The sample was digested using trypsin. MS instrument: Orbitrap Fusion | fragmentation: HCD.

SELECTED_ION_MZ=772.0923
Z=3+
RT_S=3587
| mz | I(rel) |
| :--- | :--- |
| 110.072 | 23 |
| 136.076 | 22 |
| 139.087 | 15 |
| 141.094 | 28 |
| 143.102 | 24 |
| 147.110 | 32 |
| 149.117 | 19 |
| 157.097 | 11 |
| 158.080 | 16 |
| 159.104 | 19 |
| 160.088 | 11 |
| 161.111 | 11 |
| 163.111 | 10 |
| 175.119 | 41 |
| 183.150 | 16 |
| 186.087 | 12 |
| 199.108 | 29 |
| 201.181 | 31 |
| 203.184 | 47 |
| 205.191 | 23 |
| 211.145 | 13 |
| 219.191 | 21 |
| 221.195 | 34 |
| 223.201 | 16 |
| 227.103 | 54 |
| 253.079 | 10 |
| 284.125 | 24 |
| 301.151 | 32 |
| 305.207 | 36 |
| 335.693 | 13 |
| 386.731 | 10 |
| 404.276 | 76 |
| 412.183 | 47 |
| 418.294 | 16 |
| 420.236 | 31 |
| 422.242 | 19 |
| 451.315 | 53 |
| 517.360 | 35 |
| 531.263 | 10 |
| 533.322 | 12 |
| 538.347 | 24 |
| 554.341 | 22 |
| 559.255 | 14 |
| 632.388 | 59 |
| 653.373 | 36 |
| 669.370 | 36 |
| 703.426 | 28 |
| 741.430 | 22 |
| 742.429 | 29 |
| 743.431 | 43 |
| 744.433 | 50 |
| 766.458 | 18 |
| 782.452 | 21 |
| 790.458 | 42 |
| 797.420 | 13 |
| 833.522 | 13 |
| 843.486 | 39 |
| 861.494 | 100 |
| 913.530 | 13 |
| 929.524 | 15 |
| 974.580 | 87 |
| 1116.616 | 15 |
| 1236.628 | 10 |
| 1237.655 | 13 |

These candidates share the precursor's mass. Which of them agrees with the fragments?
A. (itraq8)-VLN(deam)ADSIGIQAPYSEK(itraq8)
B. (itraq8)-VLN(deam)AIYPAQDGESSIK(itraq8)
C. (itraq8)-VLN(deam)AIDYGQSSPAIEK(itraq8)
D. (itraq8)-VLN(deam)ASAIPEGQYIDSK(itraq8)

Candidate D.

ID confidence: confident
Assignments:
136.076,immonium Y
284.125,int. PEG
404.276,b1
412.183,int. PEGQ
451.315,y1
517.360,b2
538.347,y2
632.388,b3
653.373,y3
703.426,b4
766.458,y4
790.458,b5
797.420,y12-H2O^2+
843.486,b6-H2O
861.494,b6
929.524,y5
974.580,b7